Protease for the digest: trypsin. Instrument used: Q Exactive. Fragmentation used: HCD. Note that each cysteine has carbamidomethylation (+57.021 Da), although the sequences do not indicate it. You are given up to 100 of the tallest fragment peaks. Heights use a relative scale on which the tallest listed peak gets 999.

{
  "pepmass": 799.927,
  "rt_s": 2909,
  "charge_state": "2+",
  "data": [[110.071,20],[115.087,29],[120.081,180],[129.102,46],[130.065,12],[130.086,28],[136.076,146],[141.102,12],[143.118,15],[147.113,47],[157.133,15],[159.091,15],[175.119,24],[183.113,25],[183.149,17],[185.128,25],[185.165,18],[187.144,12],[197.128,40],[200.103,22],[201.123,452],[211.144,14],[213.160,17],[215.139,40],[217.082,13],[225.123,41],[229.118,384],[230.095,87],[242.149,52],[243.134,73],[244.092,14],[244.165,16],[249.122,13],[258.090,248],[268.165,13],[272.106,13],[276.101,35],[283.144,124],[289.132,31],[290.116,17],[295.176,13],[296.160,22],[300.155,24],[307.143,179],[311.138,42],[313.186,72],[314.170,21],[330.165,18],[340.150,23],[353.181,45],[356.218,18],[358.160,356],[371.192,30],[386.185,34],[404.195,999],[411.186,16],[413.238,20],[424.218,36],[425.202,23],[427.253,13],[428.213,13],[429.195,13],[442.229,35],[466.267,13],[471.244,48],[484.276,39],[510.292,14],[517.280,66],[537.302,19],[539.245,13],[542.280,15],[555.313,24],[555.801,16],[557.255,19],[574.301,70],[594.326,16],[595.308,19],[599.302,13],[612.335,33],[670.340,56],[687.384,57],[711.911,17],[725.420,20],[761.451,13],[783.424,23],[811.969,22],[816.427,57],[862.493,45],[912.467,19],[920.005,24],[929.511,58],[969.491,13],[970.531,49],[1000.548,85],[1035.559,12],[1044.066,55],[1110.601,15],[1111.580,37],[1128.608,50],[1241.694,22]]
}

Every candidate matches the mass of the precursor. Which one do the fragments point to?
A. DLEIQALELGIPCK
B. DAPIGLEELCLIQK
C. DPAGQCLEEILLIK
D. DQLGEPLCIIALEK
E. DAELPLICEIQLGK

The answer is A. A count of matched b and y ions gives 18 for A, 1 for B, 1 for C, 2 for D and 5 for E.

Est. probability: 99%
What each peak is:
129.102 y1-H2O
130.086 y1-NH3
147.113 y1
157.133 internal AL-CO
183.149 internal IP-CO
185.128 internal AL
200.103 internal QA
201.123 a2
211.144 internal IP
215.139 internal LE-CO
225.123 internal LE-H2O
229.118 b2
230.095 internal PC-CO
242.149 internal IQ
243.134 internal LE
258.090 internal PC
268.165 internal GIP
289.132 y2-H2O
290.116 y2-NH3
296.160 internal ALE-H2O
300.155 internal ELG
307.143 y2
313.186 internal IQA
314.170 internal ALE
330.165 a3
340.150 b3-H2O
353.181 internal EIQ-H2O
356.218 internal LEI
358.160 b3
371.192 internal EIQ
386.185 y3-H2O
404.195 y3
413.238 internal LELG
427.253 internal ALEL
442.229 internal EIQA
471.244 b4
484.276 internal LEIQ
517.280 y4
555.801 y10-H2O²⁺
574.301 y5
599.302 b5
670.340 b6
687.384 y6
783.424 b7
816.427 y7
912.467 b8
929.511 y8
1000.548 y9
1110.601 y10-H2O
1111.580 y10-NH3
1128.608 y10
1241.694 y11